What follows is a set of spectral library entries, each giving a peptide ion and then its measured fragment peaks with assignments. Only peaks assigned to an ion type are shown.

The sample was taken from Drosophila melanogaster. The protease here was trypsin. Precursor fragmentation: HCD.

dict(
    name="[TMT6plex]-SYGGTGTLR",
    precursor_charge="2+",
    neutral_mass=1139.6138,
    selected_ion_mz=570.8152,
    mz=[112.087,136.076,158.093,175.119,230.170,271.177,289.208,317.203,480.267,537.288,594.310,661.364,667.364,695.357,752.379,824.428,825.432,835.417,853.427],
    relInt=[18,23,23,100,71,12,12,20,9,9,16,15,9,14,29,15,19,14,25],
    label=["immonium R-NH3","immonium Y","y1-NH3","y1","intact tag","y2-NH3","a1","b1","b2","b3","b4","y7","a5","b5","b6","y8","a7","b7-H2O","b7"]
)
Posterior probability: 0.99

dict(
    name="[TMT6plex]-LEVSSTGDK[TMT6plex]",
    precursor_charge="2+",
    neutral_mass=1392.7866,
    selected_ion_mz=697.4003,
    mz=[230.170,315.260,343.255,376.277,444.303,472.298,491.304,543.372,548.326,571.367,649.373,658.400,688.395,736.407,745.431,818.487,823.438,846.479,922.507,1018.527,1033.544,1051.549],
    relInt=[100,17,20,46,11,53,4,8,9,20,8,12,4,13,7,3,26,5,13,21,4,15],
    label=["intact tag","a1","b1","y1","a2","b2","y2","a3","y3","b3","y4","b4","p-H2O^2","y5","b5","a6","y6","b6","y7","b8","y8-H2O","y8"]
)
Posterior probability: 0.99

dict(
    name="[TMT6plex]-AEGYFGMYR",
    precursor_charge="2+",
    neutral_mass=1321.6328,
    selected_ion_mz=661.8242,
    mz=[112.087,120.081,136.076,158.093,175.119,230.170,273.213,301.207,321.156,430.251,487.273,622.342,650.336,854.427],
    relInt=[14,99,86,26,77,100,15,12,17,12,16,13,21,23],
    label=["immonium R-NH3","immonium F","immonium Y","y1-NH3","y1","intact tag","a1","b1","y2-NH3","b2","b3","a4","b4","b6"]
)
Posterior probability: 0.99

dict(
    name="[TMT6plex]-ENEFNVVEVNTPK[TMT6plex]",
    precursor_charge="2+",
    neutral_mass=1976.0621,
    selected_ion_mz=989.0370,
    mz=[120.081,216.099,230.171,331.219,359.214,376.277,473.257,473.330,556.367,574.305,574.378,602.300,688.421,721.372,749.368,787.490,835.416,863.411,898.524,916.531,934.486,962.480,980.034,980.528,1015.602,1033.552,1061.549,1114.667,1190.592,1289.661,1403.706],
    relInt=[5,4,66,11,20,15,15,100,6,18,18,36,16,10,25,16,8,73,5,12,14,50,4,10,15,4,28,4,45,13,11],
    label=["immonium F","int(NT)","intact tag","a1","b1","y1","b2","y2","y3-H2O","a3","y3","b3","y4","a4","b4","y5","a5","b5","y6-H2O","y6","a6","b6","p-H2O^2","p-NH3^2","y7","a7","b7","y8","b8","b9","b10"]
)
Posterior probability: 0.99

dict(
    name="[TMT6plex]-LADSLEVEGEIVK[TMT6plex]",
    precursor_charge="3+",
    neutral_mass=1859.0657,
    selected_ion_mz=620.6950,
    mz=[183.113,187.072,201.124,229.119,230.171,286.140,298.104,315.260,316.115,343.255,376.276,414.292,475.345,529.320,588.429,598.341,616.352,701.441,711.425,717.472,729.436,774.494,830.484,858.479,885.526,903.537,957.547,1086.589,1143.611,1272.656],
    relInt=[7,12,11,9,26,4,5,4,4,9,61,6,74,28,25,12,48,14,6,6,41,20,15,100,3,8,14,5,5,5],
    label=["int(SL-H2O)","int(AD)","int(SL)","int(EV)","intact tag","int(VEG)","int(EGE-H2O)","a1","int(EGE)","b1","y1","b2","y2","b3","y3","b4-H2O","b4","a5","b5-H2O","y4","b5","y5","a6","b6","y6-H2O","y6","b7","b8","b9","b10"]
)
Posterior probability: 0.99

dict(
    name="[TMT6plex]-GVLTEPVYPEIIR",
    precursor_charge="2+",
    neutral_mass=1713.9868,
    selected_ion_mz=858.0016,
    mz=[136.076,169.134,175.119,197.129,199.108,227.103,230.170,259.197,271.177,287.192,340.187,358.265,360.192,386.260,390.166,401.287,499.344,582.380,600.391,627.385,729.435,986.566],
    relInt=[19,35,39,37,13,83,100,26,22,55,33,22,11,50,16,25,37,12,15,12,39,33],
    label=["immonium Y","int(PV-CO)","y1","int(PV)","int(EP-CO)","int(EP)","intact tag","a1","y2-NH3","b1","int(PEI)","a2","int(PVY)","b2","int(YPE)","y3","b3","b4-H2O","b4","y5","b5","y8"]
)
Posterior probability: 0.99